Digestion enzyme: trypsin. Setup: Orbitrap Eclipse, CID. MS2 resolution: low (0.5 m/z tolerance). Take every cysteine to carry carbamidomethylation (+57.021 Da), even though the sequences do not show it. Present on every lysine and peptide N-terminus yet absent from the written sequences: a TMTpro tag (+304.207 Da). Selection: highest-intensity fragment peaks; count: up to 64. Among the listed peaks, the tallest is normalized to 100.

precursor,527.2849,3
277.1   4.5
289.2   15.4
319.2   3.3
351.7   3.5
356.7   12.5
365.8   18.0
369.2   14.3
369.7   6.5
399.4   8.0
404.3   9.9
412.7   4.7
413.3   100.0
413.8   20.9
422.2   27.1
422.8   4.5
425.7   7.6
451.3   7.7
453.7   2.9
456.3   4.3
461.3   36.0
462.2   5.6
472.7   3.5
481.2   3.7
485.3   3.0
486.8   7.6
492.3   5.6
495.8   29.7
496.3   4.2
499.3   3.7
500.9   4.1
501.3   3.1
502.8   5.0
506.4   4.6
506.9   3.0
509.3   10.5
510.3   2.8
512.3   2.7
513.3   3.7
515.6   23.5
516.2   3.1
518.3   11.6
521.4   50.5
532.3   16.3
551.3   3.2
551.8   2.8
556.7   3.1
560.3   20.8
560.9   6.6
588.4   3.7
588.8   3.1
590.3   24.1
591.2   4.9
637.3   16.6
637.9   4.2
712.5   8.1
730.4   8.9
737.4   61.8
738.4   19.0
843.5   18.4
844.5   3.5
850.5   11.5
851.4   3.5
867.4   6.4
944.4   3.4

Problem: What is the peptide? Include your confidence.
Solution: {"VQPTIFEGDNR": "confident"}

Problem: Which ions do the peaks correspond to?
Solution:
  289.2 y2
  365.8 b4^2
  369.2 y6^2
  404.3 b1 or y3
  413.3 b5-18^2
  422.2 b5^2
  425.7 y7^2
  461.3 y4
  462.2 y4 iso1
  495.8 b6^2
  521.4 parent-18^3
  532.3 b2
  560.3 b7^2
  590.3 y5
  591.2 y5 iso1
  637.3 b9-18^2
  712.5 b4-18
  730.4 b4
  737.4 y6
  738.4 y6 iso1
  843.5 b5
  844.5 b5 iso1
  850.5 y7
  851.4 y7 iso1

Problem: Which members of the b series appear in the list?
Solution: b2, b4, b5, b6 and b7.

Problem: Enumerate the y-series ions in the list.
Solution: y2, y4, y5, y6 and y7.